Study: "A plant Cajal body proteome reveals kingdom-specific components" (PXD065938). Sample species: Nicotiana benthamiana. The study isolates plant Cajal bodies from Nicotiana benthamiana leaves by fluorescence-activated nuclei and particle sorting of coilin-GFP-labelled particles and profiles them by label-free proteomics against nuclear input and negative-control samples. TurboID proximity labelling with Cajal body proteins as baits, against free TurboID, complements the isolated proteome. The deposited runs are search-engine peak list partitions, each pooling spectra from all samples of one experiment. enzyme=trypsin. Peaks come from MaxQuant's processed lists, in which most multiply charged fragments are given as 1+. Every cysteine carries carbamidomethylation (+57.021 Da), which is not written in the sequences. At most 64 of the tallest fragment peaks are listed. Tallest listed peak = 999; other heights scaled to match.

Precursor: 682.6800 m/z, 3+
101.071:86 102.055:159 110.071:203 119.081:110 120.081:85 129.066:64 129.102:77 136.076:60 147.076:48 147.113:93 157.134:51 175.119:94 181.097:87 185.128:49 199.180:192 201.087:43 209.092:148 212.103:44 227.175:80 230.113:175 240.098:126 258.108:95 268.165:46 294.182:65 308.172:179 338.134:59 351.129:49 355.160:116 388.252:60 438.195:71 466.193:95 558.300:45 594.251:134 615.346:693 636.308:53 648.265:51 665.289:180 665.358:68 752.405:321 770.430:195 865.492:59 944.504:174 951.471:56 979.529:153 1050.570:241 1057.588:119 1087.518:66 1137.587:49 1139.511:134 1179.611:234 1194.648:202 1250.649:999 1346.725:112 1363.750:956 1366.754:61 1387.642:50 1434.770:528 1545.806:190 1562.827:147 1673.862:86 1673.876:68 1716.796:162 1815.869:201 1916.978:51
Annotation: 101.071 (Q immonium); 102.055 (a1); 110.071 (H immonium); 157.134 (int AI-CO); 175.119 (y1); 185.128 (int AI); 201.087 (int AE); 209.092 (b2-H2O); 230.113 (int EQ-CO); 240.098 (int EQ-H2O); 258.108 (int EQ); 338.134 (b3-H2O); 355.160 (int PEQ); 466.193 (b4-H2O); 594.251 (b5-H2O); 615.346 (y5); 665.289 (b6-H2O); 752.405 (y6); 865.492 (y7); 979.529 (y8); 1050.570 (y9); 1179.611 (y10); 1250.649 (y11); 1434.770 (y13); 1545.806 (y14-NH3); 1562.827 (y14); 1673.862 (y15-NH3); 1916.978 (y17)
First choice: EPEQQAIAEANLHPETLR - 0.99
Mods: none
Precursor mass error: +0.2 ppm
Backbone bonds with an ion: 11 of 17
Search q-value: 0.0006
From protein: Chromatin structure-remodeling complex protein SYD isoform X1 (LOC107818563, A0A1S4CFY6)
Location: 2640-2657
Precursor neutral mass: 2045.018 Da